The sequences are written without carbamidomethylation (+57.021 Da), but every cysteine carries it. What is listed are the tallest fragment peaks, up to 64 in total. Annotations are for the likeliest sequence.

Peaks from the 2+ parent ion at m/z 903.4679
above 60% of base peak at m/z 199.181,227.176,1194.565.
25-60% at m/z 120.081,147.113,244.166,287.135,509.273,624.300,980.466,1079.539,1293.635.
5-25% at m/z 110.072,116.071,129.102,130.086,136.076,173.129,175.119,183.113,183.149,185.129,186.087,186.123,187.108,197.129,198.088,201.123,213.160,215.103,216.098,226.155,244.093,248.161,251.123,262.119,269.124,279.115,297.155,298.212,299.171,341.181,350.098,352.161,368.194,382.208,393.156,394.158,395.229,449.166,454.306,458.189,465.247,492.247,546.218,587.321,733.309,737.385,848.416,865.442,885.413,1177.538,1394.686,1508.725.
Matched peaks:
  147.113 y1 +K
  248.161 y2 +T
  395.229 y3 +F
  509.273 y4 +N
  624.300 y5 +D
  737.385 y6 +I
  865.442 y7 +Q
  980.466 y8 +D
  1079.539 y9 +V
  1194.565 y10 +D
  1293.635 y11 +V
  1394.686 y12 +T
  1508.725 y13 +N
  227.176 b2 +LL
  298.212 b3 +A
  129.102 y1-H2O
  130.086 y1-NH3
  492.247 y4-NH3
  848.416 y7-NH3
  1177.538 y10-NH3
  199.181 a2
  173.129 int. TV-CO
  183.113 int. TV-H2O
  185.129 int. LA
  186.087 int. AN
  187.108 int. VD-CO
  198.088 int. NT-H2O
  201.123 int. TV
  215.103 int. VD
  216.098 int. NT
  244.093 int. DQ
  262.119 int. NF
  269.124 int. ANT-H2O
  287.135 int. ANT
  299.171 int. LAN
  458.189 int. DVDQ
  120.081 imm F
Top candidate: LLANTVDVDQIDNFTK
Est. probability: 0.99
Elemental formula: C79H128N20O28
Precursor error: +0.3 ppm
Intensity explained: 71%
Bonds covered: 14 of 15
Observed mass: 1804.921 Da

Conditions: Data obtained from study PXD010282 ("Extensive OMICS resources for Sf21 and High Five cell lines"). The study's record names Spodoptera frugiperda and Trichoplusia ni. Sample details: strain: Sf21; material: cells; extract: tryptic peptides, high pH reversed-phase prefractionated; method: MaxQuant Andromeda peak list, HCD FTMS. For digestion, trypsin was used. The software merged each recognised isotope cluster into one peak at charge 1.